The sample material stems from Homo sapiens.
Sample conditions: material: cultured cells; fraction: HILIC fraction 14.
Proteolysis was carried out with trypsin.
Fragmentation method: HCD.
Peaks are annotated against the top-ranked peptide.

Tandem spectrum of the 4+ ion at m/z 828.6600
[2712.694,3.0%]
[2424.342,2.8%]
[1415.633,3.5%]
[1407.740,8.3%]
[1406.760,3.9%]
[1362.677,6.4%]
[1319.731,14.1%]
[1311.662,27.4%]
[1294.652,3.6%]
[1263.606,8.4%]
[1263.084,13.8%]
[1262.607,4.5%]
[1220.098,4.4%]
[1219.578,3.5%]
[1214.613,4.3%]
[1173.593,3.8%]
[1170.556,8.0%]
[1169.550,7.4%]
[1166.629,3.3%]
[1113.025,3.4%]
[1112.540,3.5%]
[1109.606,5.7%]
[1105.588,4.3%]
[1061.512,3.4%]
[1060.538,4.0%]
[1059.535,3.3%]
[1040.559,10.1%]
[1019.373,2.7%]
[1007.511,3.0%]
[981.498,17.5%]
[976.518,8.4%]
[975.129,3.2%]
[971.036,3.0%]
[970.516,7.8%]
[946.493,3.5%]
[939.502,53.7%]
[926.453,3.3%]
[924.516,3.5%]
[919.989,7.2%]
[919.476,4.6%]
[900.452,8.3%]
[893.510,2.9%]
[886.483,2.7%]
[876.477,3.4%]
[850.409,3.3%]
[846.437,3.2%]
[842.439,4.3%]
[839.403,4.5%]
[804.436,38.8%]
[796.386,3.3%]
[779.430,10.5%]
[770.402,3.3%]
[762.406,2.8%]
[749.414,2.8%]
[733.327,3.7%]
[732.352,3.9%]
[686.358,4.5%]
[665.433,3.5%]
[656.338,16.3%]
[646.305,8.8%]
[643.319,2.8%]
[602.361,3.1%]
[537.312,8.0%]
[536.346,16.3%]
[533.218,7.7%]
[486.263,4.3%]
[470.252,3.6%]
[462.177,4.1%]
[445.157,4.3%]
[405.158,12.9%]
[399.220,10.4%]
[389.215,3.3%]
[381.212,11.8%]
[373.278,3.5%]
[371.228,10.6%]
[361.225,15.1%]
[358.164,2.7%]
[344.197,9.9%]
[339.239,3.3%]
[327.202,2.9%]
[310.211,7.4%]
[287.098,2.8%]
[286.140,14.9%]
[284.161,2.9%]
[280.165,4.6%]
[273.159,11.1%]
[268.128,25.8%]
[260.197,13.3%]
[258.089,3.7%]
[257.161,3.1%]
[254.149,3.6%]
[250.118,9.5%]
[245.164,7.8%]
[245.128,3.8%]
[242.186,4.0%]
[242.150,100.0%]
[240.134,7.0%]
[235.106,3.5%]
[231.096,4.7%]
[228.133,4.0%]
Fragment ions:
260.197  y2
373.278  y3
536.346  y4
779.430  y6
981.498  y8
1319.731  y11
1406.760  y12
1112.540  y18²⁺
1169.550  y19²⁺
1262.607  y21²⁺
1362.677  y23²⁺
242.150  b3
389.215  b4
486.263  b5
242.186  y2-H2O
762.406  y6-NH3
381.212  y6-H2O²⁺
656.338  b7-H2O
361.225  a4
268.128  int. PTS-H2O
286.140  int. PTS
339.239  int. PLK
Leading candidate: GIAFPTSISVNNC(cam)VC(cam)HFSPLKSDQDYILK selected as M+1
Assignment confidence: low
Close rivals: GIAFPTSISVNN(deam)C(cam)VC(cam)HFSPLKSDQDYILK [very low]; GIAFPTSISVN(deam)NC(cam)VC(cam)HFSPLKSDQDYILK [very low]
Precursor neutral mass: 3310.611 Da (M+1 peak)